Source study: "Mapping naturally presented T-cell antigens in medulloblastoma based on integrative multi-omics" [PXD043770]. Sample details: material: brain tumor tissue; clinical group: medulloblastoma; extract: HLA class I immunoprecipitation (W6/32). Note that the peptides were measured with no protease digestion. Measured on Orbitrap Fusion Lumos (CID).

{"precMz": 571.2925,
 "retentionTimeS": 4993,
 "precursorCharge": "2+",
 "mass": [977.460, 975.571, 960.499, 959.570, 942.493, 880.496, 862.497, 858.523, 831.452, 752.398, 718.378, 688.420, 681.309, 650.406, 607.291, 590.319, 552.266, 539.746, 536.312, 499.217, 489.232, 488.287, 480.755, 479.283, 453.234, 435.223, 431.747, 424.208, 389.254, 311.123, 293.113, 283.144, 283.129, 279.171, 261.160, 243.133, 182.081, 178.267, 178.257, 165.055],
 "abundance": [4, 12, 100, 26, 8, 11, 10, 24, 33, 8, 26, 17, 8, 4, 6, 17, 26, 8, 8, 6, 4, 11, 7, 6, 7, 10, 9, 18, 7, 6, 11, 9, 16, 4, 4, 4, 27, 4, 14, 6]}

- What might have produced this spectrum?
  IFSLEQLEY (almost certain, 99%)

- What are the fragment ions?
    182.081 y1+
  243.133 internal LE
  261.160 b2+
  293.113 y2-H2O+
  311.123 y2+
  424.208 y3+
  552.266 y4+
  590.319 b5+
  681.309 y5+
  718.378 b6+
  942.493 b8-H2O+
  960.499 b8+
Further peaks fit a co-eluting peptide: KLFWLGLTY (2+), giving y2+ 283.129, b3+ 389.254, y4+ 453.234, b5+ 688.420, y6+ 752.398, b7+ 858.523, b8+ 959.570